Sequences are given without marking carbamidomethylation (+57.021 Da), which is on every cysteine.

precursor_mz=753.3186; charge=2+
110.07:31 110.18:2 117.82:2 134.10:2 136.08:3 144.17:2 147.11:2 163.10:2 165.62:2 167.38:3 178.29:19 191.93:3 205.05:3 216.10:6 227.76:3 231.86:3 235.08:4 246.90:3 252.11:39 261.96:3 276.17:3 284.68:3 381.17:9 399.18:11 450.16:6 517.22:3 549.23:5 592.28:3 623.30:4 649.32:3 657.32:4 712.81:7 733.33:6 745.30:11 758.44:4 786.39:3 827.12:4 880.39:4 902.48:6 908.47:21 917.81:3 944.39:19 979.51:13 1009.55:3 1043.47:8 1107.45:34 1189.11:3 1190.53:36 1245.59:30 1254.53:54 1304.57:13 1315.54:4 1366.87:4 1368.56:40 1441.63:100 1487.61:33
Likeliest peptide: HNFYFM(+15.99)EMNTR
Reliability: 50%
Not ruled out: HNFYFMEM(+15.99)NTR (confidence 45%)
Source protein: Methylcrotonoyl-CoA carboxylase subunit alpha, mitochondrial (Mccc1, Q99MR8)
Protein positions: 325-335
Observed mass: 1504.623 Da
Labelled peaks for the leading candidate: {"276.17": "y2", "944.39": "y7", "1107.45": "y8", "1254.53": "y9", "1368.56": "y10", "252.11": "b2", "399.18": "b3", "733.33": "y6-CH4SO", "880.39": "y7-CH4SO", "1190.53": "y9-CH4SO", "1304.57": "y10-CH4SO", "235.08": "b2-NH3", "381.17": "b3-H2O", "110.07": "imm H", "136.08": "imm Y"}

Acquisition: The sample originates from Mus musculus. Proteins were subjected to digestion with trypsin. The data come from Orbitrap Fusion Lumos. Fragments with a clear isotope pattern were recalculated as singly charged ions.